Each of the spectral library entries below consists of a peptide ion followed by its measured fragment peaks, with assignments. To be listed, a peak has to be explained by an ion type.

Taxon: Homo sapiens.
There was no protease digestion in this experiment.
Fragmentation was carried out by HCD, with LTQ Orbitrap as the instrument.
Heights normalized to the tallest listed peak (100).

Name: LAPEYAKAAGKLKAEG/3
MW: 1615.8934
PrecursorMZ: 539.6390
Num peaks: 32
136.0754 9 imm. Y
157.1332 37 a2
185.1280 20 b2
187.0708 7 y2-18
199.1073 21 int. PE-28
200.1389 4 int. AK
201.0866 5 int. AE
227.1019 31 int. PE
242.1854 3 int. KL
387.2281 4 y8^2
390.1649 14 int. PEY
404.2129 9 y4
422.7461 4 y9^2
434.2395 3 int. YAKA
461.2020 8 int. APEY
478.2634 100 y14^3
486.7943 6 y10^2
517.2972 8 y5
522.3129 7 y11^2
589.2973 5 int. PEYAK
603.8445 33 y12^2
627.3818 3 y6-18
659.3593 6 y13-18^2
660.3311 4 int. PEYAKA
668.3657 28 y13^2
702.4129 11 y7
716.8919 42 y14^2
752.4122 6 y15^2
773.4509 12 y8
844.4874 17 y9
972.5821 6 y10
1043.6182 5 y11
Certainty: 99%